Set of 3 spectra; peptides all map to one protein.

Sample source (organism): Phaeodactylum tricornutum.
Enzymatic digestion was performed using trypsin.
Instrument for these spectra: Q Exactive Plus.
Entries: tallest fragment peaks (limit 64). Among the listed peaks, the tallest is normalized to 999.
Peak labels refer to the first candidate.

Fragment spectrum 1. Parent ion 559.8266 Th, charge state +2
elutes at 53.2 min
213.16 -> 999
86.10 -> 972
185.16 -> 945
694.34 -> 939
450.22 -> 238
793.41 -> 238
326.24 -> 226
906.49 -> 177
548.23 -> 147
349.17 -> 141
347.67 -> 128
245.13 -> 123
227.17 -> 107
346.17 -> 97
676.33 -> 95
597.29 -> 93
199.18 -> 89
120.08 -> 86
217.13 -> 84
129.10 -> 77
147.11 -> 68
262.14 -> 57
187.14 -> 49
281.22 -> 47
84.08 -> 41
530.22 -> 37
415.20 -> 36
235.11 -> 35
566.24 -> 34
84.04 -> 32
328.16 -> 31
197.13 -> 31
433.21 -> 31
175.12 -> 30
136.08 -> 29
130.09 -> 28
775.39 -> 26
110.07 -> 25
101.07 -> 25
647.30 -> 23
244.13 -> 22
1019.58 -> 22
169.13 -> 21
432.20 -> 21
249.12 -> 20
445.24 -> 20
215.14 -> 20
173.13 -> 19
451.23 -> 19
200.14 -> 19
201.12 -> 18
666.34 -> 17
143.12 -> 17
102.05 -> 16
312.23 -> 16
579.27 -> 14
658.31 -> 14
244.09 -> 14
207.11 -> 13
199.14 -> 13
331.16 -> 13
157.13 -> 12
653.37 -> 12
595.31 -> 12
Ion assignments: 84.08 = imm. K-NH3 | 86.10 = imm. L/I | 120.08 = imm. F | 129.10 = y_1-H2O | 130.09 = y_1-NH3 | 147.11 = y_1 | 169.13 = int(VP-CO) | 185.16 = a_2 | 197.13 = int(VP) | 199.18 = int(LI-CO) | 213.16 = b_2 | 217.13 = int(PF-CO) | 227.17 = int(LI) | 244.13 = y_2-H2O | 245.13 = int(PF) | 249.12 = int(FT) | 262.14 = y_2 | 326.24 = b_3 | 328.16 = int(PFT-H2O) | 331.16 = y_3-H2O | 346.17 = int(PFT) | 347.67 = y_6++ | 349.17 = y_3 | 433.21 = int(PFTS) | 445.24 = int(VPFT) | 450.22 = y_4 | 548.23 = int(PFTSD) | 579.27 = y_5-H2O | 597.29 = y_5 | 676.33 = y_6-H2O | 694.34 = y_6 | 775.39 = y_7-H2O | 793.41 = y_7 | 906.49 = y_8 | 1019.58 = y_9
Candidate: VLIVPFTSDK
Conf.: very high
Alternatives: none

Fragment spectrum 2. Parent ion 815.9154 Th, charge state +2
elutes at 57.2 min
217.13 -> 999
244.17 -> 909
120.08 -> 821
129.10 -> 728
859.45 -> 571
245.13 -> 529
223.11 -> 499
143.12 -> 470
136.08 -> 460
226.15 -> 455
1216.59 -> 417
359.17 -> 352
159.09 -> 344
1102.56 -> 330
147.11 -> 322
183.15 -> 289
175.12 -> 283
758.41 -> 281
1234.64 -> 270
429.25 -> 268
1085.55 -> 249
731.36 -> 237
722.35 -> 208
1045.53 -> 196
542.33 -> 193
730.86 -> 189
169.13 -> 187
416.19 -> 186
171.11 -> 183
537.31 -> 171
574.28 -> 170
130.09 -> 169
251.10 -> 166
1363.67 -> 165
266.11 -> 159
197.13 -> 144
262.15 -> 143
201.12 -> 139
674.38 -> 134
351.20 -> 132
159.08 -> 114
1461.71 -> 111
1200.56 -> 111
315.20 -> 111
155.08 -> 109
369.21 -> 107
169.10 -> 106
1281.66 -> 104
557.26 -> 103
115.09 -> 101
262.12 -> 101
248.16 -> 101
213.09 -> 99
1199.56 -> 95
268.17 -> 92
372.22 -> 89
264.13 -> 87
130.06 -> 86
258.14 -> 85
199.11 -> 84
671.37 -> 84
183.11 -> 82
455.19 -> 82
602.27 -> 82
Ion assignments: 120.08 = imm. F | 129.10 = y_1-H2O | 130.09 = y_1-NH3 | 143.12 = a_2 | 147.11 = y_1 | 159.09 = imm. W | 169.10 = int(AP) | 169.13 = int(VP-CO) | 171.11 = b_2 | 197.13 = int(VP) | 217.13 = int(PF-CO) | 226.15 = y_2-H2O | 244.17 = y_2 | 245.13 = int(PF) | 262.12 = int(FN) | 268.17 = b_3 | 315.20 = y_3 | 359.17 = int(PFN) | 372.22 = y_4 | 416.19 = int(PFNG) | 429.25 = y_5 | 542.33 = y_6 | 602.27 = int(PFNGW) | 671.37 = y_7 | 722.35 = y_14-NH3++ | 730.86 = y_14++ | 731.36 = y_14++ isotope | 758.41 = y_8 | 859.45 = y_9 | 1045.53 = y_10 | 1102.56 = y_11 | 1199.56 = y_12-NH3 | 1200.56 = y_12-NH3 isotope | 1216.59 = y_12 | 1363.67 = y_13
Candidate: AVPFNGWTSELGGAPK
Conf.: very high
Alternatives: none

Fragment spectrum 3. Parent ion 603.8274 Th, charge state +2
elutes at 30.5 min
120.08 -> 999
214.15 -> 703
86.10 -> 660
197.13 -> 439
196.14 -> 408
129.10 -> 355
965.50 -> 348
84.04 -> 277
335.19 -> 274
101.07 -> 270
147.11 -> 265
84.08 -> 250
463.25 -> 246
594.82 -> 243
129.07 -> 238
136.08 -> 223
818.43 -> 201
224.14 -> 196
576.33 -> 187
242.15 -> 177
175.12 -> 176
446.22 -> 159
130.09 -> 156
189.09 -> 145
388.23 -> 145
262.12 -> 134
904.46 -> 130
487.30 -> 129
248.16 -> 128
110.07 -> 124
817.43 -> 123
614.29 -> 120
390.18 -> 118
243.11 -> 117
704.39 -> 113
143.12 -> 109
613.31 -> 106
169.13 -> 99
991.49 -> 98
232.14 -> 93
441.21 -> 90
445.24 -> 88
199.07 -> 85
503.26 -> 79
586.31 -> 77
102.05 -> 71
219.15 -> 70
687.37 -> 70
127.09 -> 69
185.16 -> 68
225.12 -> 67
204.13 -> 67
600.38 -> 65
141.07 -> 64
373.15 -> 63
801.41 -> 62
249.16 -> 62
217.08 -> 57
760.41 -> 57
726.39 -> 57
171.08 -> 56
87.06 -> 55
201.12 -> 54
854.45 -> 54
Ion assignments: 84.04 = imm. Q-NH3 | 84.08 = imm. K-NH3 | 86.10 = imm. L/I | 87.06 = imm. N | 101.07 = a_1 | 120.08 = imm. F | 129.10 = y_1-H2O | 130.09 = y_1-NH3 | 147.11 = y_1 | 171.08 = int(ST-H2O) | 189.09 = int(ST) | 214.15 = a_2 | 224.14 = b_2-H2O | 225.12 = b_2-NH3 | 242.15 = b_2 | 243.11 = int(NQ) | 248.16 = y_2 | 262.12 = int(FN) | 335.19 = y_3 | 390.18 = int(FNQ) | 445.24 = y_4-H2O | 446.22 = y_4-NH3 | 463.25 = y_4 | 503.26 = b_4 | 576.33 = y_5 | 594.82 = precursor-H2O++ | 613.31 = b_5-H2O | 614.29 = b_5-NH3 | 687.37 = y_6-NH3 | 704.39 = y_6 | 726.39 = b_6-H2O | 801.41 = y_7-NH3 | 818.43 = y_7 | 854.45 = b_7-H2O | 965.50 = y_8
Candidate: QIFNQIQSTK
Conf.: very high
Alternatives: none
Probable co-eluting peptide: DTSSGC(cam)IVGVGR, charge 2, m/z 604.29; its peaks: 175.12 = y_1 | 217.08 = b_2 | 232.14 = y_2 | 388.23 = y_4 | 487.30 = y_5 | 600.38 = y_6 | 760.41 = y_7 | 817.43 = y_8 | 904.46 = y_9 | 991.49 = y_10

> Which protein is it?
ATP synthase subunit gamma, mitochondrial (PHATRDRAFT_18398, B7FTE2).

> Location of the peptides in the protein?
QIFNQIQSTK (28-37), AVPFNGWTSELGGAPK (64-79), VLIVPFTSDK (93-102).

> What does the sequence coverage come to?
Of the 305 residues in the protein, the peptides cover 36, or 12%.